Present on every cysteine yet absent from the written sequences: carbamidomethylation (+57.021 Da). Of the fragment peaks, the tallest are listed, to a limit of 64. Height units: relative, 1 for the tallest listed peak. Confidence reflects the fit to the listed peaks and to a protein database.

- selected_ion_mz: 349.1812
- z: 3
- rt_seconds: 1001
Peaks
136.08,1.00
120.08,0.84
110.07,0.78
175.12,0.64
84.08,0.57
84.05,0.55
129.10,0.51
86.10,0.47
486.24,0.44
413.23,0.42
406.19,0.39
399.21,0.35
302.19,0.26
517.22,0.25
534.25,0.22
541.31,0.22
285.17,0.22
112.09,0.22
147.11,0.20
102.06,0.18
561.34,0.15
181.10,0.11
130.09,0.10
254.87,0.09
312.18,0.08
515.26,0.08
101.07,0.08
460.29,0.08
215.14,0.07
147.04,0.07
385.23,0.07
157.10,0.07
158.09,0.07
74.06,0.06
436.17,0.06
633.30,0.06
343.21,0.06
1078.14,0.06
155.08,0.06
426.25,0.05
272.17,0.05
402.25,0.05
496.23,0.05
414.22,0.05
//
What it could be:
1. RQQFSSHR, 0.99
Formula: C43H68N18O13; Theoretical neutral mass: 1044.5213 Da; Mass error: +0.4 ppm; From protein: Rho GTPase-activating protein 21 (Arhgap21, Q6DFV3); Protein positions: 1676-1683; Organism: Mus musculus; Precursor neutral mass: 1044.522 Da; Order taken from the database: R1-Q2
Fragment assignments: 84.05: imm. Q-NH3 | 101.07: imm. Q | 110.07: imm. H | 112.09: imm. R-NH3 | 120.08: imm. F | 158.09: y_1-NH3 | 175.12: y_1 | 285.17: b_2 | 312.18: y_2 | 385.23: a_3 | 399.21: y_3 | 413.23: b_3 | 486.24: y_4

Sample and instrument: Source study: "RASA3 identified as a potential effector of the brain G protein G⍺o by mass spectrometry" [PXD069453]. Source organism: Mus musculus. Conditions of this sample: material: whole brain lysate immunoprecipitate; treatment: anti-Gαo IP, GTPγS; dose: 100 µM nucleotide; extract: gel plug in-gel tryptic digest. The peptides result from digestion with trypsin. Analysis was carried out on Q Exactive Plus.